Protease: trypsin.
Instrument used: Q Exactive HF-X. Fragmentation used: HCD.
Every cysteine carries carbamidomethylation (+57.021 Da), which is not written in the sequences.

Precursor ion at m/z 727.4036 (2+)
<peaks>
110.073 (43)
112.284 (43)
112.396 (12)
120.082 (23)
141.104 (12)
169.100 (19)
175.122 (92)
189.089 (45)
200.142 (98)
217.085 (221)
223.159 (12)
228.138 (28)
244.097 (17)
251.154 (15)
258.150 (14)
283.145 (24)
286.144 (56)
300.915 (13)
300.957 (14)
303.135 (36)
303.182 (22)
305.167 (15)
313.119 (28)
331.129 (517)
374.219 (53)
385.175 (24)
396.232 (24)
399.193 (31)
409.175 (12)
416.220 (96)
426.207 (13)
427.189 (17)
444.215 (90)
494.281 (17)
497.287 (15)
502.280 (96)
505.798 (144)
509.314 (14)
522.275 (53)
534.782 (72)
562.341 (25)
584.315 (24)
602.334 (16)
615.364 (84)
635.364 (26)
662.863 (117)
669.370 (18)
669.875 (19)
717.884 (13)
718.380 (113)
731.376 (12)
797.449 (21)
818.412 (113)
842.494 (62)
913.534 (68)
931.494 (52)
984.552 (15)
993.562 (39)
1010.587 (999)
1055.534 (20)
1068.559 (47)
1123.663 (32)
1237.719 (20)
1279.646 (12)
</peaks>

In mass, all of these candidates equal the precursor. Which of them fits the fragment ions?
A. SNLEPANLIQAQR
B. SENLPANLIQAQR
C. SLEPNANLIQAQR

(B)
Matching b and y ions: 11 for A, 15 for B and 8 for C.

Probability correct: 99%
Fragment annotation: 175.12 [y1] | 303.18 [y2] | 374.22 [y3] | 502.28 [y4] | 615.36 [y5] | 842.49 [y7] | 913.53 [y8] | 1010.59 [y9] | 505.80 [y9^2] | 1123.66 [y10] | 562.34 [y10^2] | 1237.72 [y11] | 217.09 [b2] | 331.13 [b3] | 444.22 [b4] | 993.56 [y9-NH3] | 497.29 [y9-NH3^2] | 313.12 [b3-H2O] | 426.21 [b4-H2O] | 427.19 [b4-NH3] | 189.09 [a2] | 303.14 [a3] | 416.22 [a4] | 141.10 [PA-CO internal] | 169.10 [PA internal] | 200.14 [NL-CO internal] | 228.14 [NL internal] | 244.10 [EN internal] | 283.15 [PAN internal] | 396.23 [NLPA internal] | 509.31 [PANLI internal]